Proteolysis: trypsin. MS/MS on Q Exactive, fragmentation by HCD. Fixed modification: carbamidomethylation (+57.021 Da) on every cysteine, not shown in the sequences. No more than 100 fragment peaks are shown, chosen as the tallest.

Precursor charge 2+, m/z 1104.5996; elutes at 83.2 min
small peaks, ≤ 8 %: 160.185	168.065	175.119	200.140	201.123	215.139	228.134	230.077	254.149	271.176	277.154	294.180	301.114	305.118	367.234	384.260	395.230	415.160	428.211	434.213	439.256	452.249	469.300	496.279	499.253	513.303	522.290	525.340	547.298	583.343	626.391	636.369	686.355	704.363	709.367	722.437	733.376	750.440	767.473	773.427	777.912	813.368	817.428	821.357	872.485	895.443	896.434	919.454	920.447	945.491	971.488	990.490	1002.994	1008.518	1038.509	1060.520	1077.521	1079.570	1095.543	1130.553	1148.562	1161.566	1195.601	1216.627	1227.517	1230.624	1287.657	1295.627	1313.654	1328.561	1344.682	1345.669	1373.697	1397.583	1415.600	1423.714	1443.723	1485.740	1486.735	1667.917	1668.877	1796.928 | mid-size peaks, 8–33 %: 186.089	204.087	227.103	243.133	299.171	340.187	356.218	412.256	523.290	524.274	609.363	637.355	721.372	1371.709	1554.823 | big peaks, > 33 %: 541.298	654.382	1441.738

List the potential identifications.
ANILELIPGAHALWWASAFK [confident, 98%]

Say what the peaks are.
- 1441.738: y13
- 654.382: b6
- 541.298: b5
- 299.171: b3
- 637.355: b6-NH3
- 721.372: y13++
- 186.089: b2
- 412.256: b4
- 524.274: b5-NH3
- 1554.823: y14
- 523.290: y5
- 356.218: int(ILE)
- 243.133: int(LE)
- 895.443: y7
- 626.391: a6
- 767.473: b7
- 1216.627: y10
- 750.440: b7-NH3
- 1667.917: y15
- 1344.682: y12
- 709.367: y6
- 513.303: a5
- 547.298: int(PGAHAL)
- 452.249: y4
- 294.180: y2
- 1423.714: y13-H2O
- 1079.570: y9
- 271.176: a3
- 1008.518: y8
- 1796.928: y16
- 469.300: int(ILEL)
- 277.154: y2-NH3
- 777.912: y14++
- 215.139: int(LE-CO)
- 228.134: int(NI)
- 384.260: a4
- 636.369: b6-H2O
- 200.140: int(NI-CO)
- 395.230: b4-NH3
- 1287.657: y11
- 434.213: int(PGAHA)
- 1668.877: b15-NH3

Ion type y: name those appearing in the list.
y2, y4, y5, y6, y7, y8, y9, y10, y11, y12, y13, y14, y15 and y16.

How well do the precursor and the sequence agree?
The m/z calculates to 1104.6018, so the error is -2.0 ppm.

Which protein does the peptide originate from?
Glyoxylate reductase/hydroxypyruvate reductase (PSYICH_LOCUS36, A0A9P0CG54), residues 37 to 56.

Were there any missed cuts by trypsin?
The peptide contains none.